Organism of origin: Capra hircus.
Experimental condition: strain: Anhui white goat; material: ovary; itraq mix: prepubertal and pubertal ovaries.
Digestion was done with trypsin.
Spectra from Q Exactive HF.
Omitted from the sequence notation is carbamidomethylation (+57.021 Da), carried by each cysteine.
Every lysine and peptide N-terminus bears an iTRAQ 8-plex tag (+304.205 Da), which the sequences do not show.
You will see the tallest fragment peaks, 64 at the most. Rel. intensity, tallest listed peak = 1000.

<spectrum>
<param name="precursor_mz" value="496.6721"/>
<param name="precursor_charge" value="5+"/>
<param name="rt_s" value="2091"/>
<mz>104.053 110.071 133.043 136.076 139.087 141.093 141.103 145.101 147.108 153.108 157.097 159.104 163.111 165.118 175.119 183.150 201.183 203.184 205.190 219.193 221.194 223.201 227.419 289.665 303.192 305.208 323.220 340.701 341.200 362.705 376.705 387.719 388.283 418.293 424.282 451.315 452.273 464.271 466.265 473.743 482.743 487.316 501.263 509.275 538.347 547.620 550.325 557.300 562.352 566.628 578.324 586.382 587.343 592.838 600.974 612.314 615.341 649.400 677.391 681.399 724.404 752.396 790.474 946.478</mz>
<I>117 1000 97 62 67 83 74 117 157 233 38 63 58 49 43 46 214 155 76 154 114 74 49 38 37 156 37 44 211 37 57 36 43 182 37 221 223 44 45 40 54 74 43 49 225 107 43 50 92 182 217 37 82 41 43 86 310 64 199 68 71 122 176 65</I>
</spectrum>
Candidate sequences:
  FYHPDKEDGMLSK (confidence 0.99)
Elemental formula: C91[13C]21H175N26[15N]3O31S | Intensity explained: 45% | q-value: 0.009 | Observed mass: 2478.324 Da | Order not shown by the fragments: P4-D5, M10-L11
Labelled peaks: immonium M = 104.053 | immonium H = 110.071 | immonium Y = 136.076 | cleaved tag = 305.208 | b_3++ = 376.705 | a_1 = 424.282 | y_1 = 451.315 | b_1 = 452.273 | b_6+++ = 466.265 | b_5-H2O++ = 473.743 | b_5++ = 482.743 | b_7+++ = 509.275 | y_2 = 538.347 | b_8+++ = 547.620 | b_9+++ = 566.628 | a_2 = 587.343 | b_2 = 615.341 | a_3 = 724.404 | b_3 = 752.396 | b_5-H2O = 946.478